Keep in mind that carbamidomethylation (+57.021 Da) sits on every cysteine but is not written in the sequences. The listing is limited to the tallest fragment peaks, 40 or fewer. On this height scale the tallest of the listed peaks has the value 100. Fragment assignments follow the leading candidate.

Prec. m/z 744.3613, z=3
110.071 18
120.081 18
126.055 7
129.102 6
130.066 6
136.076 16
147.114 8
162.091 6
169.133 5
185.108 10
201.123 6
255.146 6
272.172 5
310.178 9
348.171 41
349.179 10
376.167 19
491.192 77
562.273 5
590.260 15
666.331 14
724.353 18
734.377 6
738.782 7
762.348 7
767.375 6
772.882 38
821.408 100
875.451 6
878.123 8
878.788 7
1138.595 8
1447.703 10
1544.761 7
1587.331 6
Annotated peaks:
147.114 → y1
310.178 → y2
666.331 → y5
767.375 → y6
1447.703 → y12
724.353 → y12(2+)
1544.761 → y13
772.882 → y13(2+)
821.408 → y14(2+)
376.167 → b2
491.192 → b3
590.260 → b4
129.102 → y1-H2O
162.091 → a1
348.171 → a2
110.071 → imm(H)
120.081 → imm(F)
136.076 → imm(Y)
Candidates, best first: {"[Delta:H(2)C(2)]-YWDVPPPGFEHITPMQYK": "85%", "another sequence or form": "15%"}
Mods: an acetaldehyde adduct on the N-terminus
Monoisotopic mass: 2230.0557 Da
Share of listed intensity explained: 79%
Taxon: Homo sapiens
Order taken from the database: Y1-W2, P7-I12, P14-Q16

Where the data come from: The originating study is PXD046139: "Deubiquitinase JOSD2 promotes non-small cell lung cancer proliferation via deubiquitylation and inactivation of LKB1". The sample analysed here came from Homo sapiens. Protease: trypsin. Spectra were recorded on Q Exactive Plus using HCD fragmentation.